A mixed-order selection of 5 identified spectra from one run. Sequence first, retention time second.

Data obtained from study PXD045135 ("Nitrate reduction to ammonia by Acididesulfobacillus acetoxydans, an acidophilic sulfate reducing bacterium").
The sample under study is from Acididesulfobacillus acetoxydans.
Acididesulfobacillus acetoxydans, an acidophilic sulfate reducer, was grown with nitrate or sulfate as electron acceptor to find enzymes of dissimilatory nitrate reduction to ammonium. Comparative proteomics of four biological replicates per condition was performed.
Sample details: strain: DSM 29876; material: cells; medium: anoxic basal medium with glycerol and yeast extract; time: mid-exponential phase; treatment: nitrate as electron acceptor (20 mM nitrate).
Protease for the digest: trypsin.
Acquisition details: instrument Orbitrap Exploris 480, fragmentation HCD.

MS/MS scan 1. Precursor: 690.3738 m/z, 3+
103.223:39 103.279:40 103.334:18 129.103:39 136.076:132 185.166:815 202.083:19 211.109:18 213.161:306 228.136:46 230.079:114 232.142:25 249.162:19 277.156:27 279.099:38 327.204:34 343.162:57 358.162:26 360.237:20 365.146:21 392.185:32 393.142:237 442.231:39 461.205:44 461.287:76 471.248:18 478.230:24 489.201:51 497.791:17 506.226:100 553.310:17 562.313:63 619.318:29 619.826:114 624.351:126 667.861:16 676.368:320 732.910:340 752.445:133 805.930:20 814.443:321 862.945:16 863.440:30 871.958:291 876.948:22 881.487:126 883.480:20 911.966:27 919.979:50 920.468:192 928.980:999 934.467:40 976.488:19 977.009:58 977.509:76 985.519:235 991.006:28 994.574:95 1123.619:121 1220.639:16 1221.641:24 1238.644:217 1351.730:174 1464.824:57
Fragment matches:
y2+: 232.142
y3+: 360.237
y4+: 461.287
y5+: 624.351
y6+: 752.445
y7+: 881.487
y8+: 994.574
y8++: 497.791
y9+: 1123.619
y9++: 562.313
y10+: 1238.644
y10++: 619.826
y11+: 1351.730
y11++: 676.368
y12+: 1464.824
y12++: 732.910
y13++: 814.443
y14++: 871.958
y15++: 928.980
y16++: 985.519
b2+: 213.161
b3+: 327.204
b4+: 442.231
y9-H2O++: 553.310
y10-H2O+: 1220.639
y11-NH3++: 667.861
y13-NH3++: 805.930
y14-H2O++: 862.945
y14-NH3++: 863.440
y15-H2O++: 919.979
y15-NH3++: 920.468
y16-NH3++: 977.009
a2+: 185.166
internal-ND-CO: 202.083
internal-LN: 228.136
internal-ND: 230.079
internal-YL-CO: 249.162
internal-YL: 277.156
internal-DY: 279.099
internal-LND: 343.162
internal-LDE: 358.162
internal-DYL: 392.185
internal-NDY: 393.142
internal-LLDE: 471.248
internal-LNDY: 506.226
Y immonium: 136.076
y16-NH3++ iso1: 977.509
y10-H2O+ iso1: 1221.641
Peptide call: VLNDYLLDELEKYTKRG
P(correct): 0.99
Runners-up: none close
Eluted at 36.4 min

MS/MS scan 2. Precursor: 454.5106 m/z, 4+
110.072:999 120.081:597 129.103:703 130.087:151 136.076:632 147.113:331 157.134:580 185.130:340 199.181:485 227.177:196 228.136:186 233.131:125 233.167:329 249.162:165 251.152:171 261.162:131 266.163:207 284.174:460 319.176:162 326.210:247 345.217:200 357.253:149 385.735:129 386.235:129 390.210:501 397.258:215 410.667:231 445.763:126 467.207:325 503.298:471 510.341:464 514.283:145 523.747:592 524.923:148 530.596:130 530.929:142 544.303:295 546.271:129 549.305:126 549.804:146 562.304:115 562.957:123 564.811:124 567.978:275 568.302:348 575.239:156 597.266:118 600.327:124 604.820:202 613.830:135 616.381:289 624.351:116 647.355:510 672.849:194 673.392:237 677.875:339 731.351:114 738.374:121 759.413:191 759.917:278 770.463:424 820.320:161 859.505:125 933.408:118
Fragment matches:
y3+: 319.176
y4+: 390.210
y5+: 503.298
y6+: 616.381
y8+: 859.505
y10++: 549.305
y11++: 613.830
y12++: 677.875
y13++: 759.413
y14+++: 544.303
y15+++: 567.978
b2+: 185.130
b10++: 600.327
y11-H2O++: 604.820
a2+: 157.134
H immonium: 110.072
Y immonium: 136.076
y10++ iso1: 549.804
y13++ iso1: 759.917
Peptide call: LALYKEHTDKLLASGR
P(correct): 0.99
Runners-up: none close
Eluted at 15.9 min

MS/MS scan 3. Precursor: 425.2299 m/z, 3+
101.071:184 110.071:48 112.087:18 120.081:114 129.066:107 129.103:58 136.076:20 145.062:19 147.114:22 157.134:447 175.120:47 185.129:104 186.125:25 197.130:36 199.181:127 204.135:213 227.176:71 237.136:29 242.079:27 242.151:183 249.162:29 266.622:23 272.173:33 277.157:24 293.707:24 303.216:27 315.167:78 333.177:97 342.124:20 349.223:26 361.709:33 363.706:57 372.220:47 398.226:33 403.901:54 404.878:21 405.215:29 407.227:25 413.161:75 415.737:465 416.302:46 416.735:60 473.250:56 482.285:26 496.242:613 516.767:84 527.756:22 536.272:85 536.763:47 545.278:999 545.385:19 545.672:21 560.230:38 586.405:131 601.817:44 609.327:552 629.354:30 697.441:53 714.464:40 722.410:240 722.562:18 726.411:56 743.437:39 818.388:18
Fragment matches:
y1+: 175.120
y2+: 272.173
y6+: 743.437
y6++: 372.220
y7++: 415.737
y8++: 473.250
y9++: 516.767
y10++: 545.278
y11++: 601.817
b2+: 185.129
b3+: 242.151
y4-NH3+: 482.285
y5-NH3+: 629.354
y6-NH3+: 726.411
y6-NH3++: 363.706
y7-NH3++: 407.227
y10-H2O++: 536.272
y10-NH3++: 536.763
a2+: 157.134
internal-GS: 145.062
R-NH3 immonium: 112.087
F immonium: 120.081
Peptide call: ALGSDSPFARPR
P(correct): 0.99
Runners-up: none close
Probably co-isolated: HGM[+15.9949]AFQGLLKR/3 at m/z 425.23, with y2+ 303.216, b3+ 342.124, b4+ 413.161, y3+ 416.302, b5+ 560.230, y5+ 586.405, y6+ 714.464
Eluted at 14.5 min

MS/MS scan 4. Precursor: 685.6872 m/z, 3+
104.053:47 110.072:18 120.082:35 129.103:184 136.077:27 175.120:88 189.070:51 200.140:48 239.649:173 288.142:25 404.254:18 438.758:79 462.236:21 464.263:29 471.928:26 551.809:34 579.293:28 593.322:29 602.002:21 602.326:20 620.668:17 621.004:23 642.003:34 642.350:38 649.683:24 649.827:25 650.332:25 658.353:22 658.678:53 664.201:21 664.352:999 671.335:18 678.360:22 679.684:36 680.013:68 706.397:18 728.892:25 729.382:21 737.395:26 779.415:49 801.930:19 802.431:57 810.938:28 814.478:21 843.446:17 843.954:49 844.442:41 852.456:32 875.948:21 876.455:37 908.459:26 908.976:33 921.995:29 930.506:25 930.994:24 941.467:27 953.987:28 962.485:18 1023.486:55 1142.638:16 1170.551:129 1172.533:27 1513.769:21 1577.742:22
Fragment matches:
y1+: 175.120
y3++: 239.649
y4+: 593.322
y5+: 706.397
y7++: 438.758
y9++: 551.809
y10++: 602.326
y12++: 737.395
y13++: 810.938
y16++: 962.485
y16+++: 642.003
b2+: 189.070
b3+: 288.142
b14+: 1577.742
y12-NH3++: 728.892
y13-H2O++: 801.930
y13-NH3++: 802.431
y14-NH3++: 875.948
y16-CH4SO++: 930.506
y16-NH3++: 953.987
precursor-CH4SO+++: 664.352
precursor-H2O+++: 679.684
precursor-NH3+++: 680.013
M immonium: 104.053
F immonium: 120.082
y14-NH3++ iso1: 876.455
Peptide call: MGVM[+15.9949]FNRTPEGLLDFRR
P(correct): 0.95
Runners-up: none close
Probably co-isolated: AKFDETVDAAFR/2 at m/z 685.34, with b2+ 200.140, b4+ 462.236, y4+ 464.263, y5+ 579.293, y6+ 678.360, y9+ 1023.486, y10+ 1170.551
Eluted at 27.8 min

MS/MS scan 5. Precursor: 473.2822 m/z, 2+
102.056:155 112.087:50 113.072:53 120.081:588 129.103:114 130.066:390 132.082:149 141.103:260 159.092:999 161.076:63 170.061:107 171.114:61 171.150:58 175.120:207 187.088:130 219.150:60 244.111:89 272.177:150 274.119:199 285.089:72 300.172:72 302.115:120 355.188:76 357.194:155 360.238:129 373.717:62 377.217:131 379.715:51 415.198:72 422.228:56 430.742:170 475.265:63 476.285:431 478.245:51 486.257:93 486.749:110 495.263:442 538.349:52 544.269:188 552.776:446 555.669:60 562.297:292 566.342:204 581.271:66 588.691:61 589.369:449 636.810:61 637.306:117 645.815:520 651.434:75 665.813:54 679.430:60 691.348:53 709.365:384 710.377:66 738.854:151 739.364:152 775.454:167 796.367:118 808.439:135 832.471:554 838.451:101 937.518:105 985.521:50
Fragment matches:
y1+: 175.120
y3+: 377.217
y4+: 476.285
y5+: 589.369
y6+: 775.454
y7+: 832.471
b2+: 171.114
b3+: 357.194
y6-NH3++: 379.715
R-NH3 immonium: 112.087
W immonium: 159.092
Peptide call: IGWLVTTR
P(correct): 0.99
Runners-up: none close
Probably co-isolated: VVRPNIEEFVFSDGRK/4 at m/z 473.76, with y3+ 360.238, y4+ 475.265, y5+ 562.297, b5+ 566.342, b6+ 679.430, y6+ 709.365, y7+ 808.439, b8+ 937.518
Eluted at 26.9 min